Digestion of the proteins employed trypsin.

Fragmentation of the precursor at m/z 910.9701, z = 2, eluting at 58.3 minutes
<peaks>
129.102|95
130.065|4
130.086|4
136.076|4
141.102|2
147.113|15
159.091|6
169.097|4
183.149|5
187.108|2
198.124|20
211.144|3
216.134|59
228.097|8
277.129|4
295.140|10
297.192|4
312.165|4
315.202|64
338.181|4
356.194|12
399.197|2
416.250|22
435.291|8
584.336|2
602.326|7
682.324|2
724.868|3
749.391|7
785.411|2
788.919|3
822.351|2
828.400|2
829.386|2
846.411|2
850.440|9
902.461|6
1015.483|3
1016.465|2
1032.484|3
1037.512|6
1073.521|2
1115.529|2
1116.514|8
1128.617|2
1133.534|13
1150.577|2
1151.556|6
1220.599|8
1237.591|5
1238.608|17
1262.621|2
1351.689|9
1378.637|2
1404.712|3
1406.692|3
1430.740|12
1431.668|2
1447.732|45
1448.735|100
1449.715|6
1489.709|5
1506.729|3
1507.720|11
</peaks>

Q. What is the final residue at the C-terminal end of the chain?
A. Lysine, written K.

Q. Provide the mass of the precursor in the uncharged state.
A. M = (m/z − 1.00728) × 2 = 1819.926 Da.

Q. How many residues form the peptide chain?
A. 16 residues.

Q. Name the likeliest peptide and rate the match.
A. GTSKPLSNWTFWTPAK
Estimated confidence: high
Competing matches: nothing close

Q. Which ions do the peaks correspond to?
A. 147.113: y1; 315.202: y3; 416.250: y4; 602.326: y5; 749.391: y6; 850.440: y7; 1150.577: y9; 1237.591: y10; 1447.732: y12; 584.336: b6; 785.411: b8; 1506.729: b13; 129.102: y1-18; 130.086: y1-17; 297.192: y3-18; 1133.534: y9-17; 228.097: b3-18; 356.194: b4-18; 1489.709: b13-17; 902.461: parent-17^2+; 159.091: immonium W

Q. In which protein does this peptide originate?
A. 5'-nucleotidase (SMACR_07294, A0A8S8ZNS7), residues 604 to 619.